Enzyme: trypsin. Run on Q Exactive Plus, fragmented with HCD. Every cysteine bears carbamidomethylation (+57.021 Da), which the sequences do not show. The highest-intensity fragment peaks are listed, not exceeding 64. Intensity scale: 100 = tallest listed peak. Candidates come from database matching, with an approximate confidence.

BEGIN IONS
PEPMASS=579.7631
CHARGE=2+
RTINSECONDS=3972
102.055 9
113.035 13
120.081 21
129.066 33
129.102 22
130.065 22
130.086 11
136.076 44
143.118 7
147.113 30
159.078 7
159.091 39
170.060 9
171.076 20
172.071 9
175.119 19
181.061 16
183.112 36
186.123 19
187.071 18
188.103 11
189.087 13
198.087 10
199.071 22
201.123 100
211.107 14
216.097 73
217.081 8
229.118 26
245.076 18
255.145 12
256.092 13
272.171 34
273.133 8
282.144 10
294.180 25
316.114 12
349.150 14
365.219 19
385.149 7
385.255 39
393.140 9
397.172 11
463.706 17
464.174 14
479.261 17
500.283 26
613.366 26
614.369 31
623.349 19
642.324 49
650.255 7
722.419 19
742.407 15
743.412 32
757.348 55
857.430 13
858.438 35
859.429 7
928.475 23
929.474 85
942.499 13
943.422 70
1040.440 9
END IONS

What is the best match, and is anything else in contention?
TNWDYNAFK - 0.99

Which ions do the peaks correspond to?
120.081 → Imm-F
129.102 → y1-H2O+
130.086 → y1-NH3+
136.076 → Imm-Y
147.113 → y1+
159.091 → Imm-W
188.103 → a2+
198.087 → b2-H2O+
199.071 → b2-NH3+
216.097 → b2+
294.180 → y2+
349.150 → internal YNA
365.219 → y3+
385.149 → b3-NH3+
393.140 → internal DYN
463.706 → y7-NH3++
464.174 → internal DYNA
479.261 → y4+
642.324 → y5+
757.348 → y6+
943.422 → y7+
1040.440 → y8-NH3+